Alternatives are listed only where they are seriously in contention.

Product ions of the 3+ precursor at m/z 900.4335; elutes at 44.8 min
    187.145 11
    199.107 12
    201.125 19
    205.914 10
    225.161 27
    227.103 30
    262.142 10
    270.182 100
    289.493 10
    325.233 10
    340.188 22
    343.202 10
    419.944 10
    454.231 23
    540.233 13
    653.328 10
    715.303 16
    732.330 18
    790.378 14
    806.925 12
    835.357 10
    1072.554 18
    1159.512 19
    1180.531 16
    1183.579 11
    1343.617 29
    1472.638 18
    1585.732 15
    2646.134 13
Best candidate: GLVLPELNYDLEYFNEHLYN(+0.98)DK, highly likely, 90%
Formula: C125H179N27O40; Share of listed intensity explained: 51%; Backbone bonds with an ion: 9 of 21; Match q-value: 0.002; Observed mass: 2698.279 Da
Annotation:
262.142  y2
540.233  y4
653.328  y5
790.378  y6
1180.531  y9
1343.617  y10
1472.638  y11
1585.732  y12
270.182  b3
340.188  int LPE
454.231  int PELN

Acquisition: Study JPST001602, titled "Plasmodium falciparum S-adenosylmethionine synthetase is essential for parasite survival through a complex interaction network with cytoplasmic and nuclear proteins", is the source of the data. Sample details: organism: Plasmodium falciparum; strain: NF54; extract: streptavidin pull-down of biotinylated proteins; method: nanoLC-MS/MS Orbitrap Exploris 480 DDA positive mode. Proteins were cut into peptides with trypsin. Peptides were fragmented with HCD.